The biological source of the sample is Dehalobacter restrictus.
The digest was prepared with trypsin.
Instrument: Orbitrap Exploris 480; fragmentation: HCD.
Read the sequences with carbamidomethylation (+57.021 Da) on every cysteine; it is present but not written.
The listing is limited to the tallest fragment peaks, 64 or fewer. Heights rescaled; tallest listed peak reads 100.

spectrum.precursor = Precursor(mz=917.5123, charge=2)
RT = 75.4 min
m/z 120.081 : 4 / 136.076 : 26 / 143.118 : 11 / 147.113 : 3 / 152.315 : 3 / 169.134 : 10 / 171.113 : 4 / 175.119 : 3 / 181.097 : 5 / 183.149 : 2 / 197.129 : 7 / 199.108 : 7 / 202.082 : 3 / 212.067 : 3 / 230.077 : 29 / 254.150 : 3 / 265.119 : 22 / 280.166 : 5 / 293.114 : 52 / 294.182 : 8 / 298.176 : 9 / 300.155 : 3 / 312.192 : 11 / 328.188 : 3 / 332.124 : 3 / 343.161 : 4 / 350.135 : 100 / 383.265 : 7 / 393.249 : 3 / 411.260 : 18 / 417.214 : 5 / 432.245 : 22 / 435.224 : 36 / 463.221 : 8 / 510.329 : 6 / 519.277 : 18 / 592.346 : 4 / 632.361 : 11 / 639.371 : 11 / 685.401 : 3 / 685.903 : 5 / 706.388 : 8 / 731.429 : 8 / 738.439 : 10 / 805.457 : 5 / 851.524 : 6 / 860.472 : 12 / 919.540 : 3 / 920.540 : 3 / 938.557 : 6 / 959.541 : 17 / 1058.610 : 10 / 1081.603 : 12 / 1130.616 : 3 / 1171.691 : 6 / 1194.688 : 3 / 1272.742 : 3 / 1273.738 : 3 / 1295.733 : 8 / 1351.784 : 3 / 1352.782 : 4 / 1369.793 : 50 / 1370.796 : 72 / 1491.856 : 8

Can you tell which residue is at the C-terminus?
Lysine (K)

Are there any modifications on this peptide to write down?
Nope.

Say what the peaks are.
y1 +K = 147.113 | y5 = 592.346 | y6 +N = 706.388 | y7 +V = 805.457 | y9 +YL = 1081.603 | y10 +I = 1194.688 | y11 +T = 1295.733 | y13 +PV = 1491.856 | b2 +DN = 230.077 | b3 +I = 343.161 | y11-H2O++ = 639.371 | b2-H2O = 212.067 | a2 = 202.082 | F immonium = 120.081 | Y immonium = 136.076

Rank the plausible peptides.
DNIPVTIYLVNGFQLK
Certainty: 0.99
Could also be: none close

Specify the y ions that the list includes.
y1, y5, y6, y7, y9, y10, y11 and y13.

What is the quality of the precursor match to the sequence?
Computed m/z 917.5091, giving +3.5 ppm error.